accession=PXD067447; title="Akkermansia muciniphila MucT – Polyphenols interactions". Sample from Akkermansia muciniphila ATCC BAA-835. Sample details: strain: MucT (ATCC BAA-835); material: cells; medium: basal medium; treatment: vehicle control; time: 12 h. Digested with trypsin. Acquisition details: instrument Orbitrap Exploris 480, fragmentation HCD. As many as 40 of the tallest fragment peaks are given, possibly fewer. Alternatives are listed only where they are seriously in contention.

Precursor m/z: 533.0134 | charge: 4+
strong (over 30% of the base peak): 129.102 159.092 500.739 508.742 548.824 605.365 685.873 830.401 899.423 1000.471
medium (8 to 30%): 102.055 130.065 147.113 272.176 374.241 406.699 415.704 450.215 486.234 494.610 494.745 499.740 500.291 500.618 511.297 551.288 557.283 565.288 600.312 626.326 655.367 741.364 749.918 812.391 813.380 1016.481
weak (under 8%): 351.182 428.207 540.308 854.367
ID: KRGEETEWITSADDHNIK, secure, 99%
Modified residues: none; Elemental formula: C90H141N27O33; Theoretical neutral mass: 2128.0185 Da; Bonds covered: 11 of 17; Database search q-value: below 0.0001; Source protein: YbjN domain-containing protein (Amuc_1940, B2UNN7); Residues: 18-35; Measured neutral mass: 2128.024 Da; Order taken from the database: K1-E5, A12-D13, N16-I17
Marked peaks:
mz,ion
129.102,y1-H2O
159.092,imm(W)
500.739,y9 2+
899.423,y8
1000.471,y9
508.742,b8 2+
830.401,b7
812.391,y7
450.215,y8 2+
406.699,y7 2+
415.704,b7 2+
813.380,b7-NH3
557.283,y10 2+
511.297,y4
565.288,b9 2+
102.055,imm(E)
1016.481,b8
147.113,y1
600.312,b5
626.326,y5
499.740,b8-H2O 2+
374.241,y3
351.182,b6 2+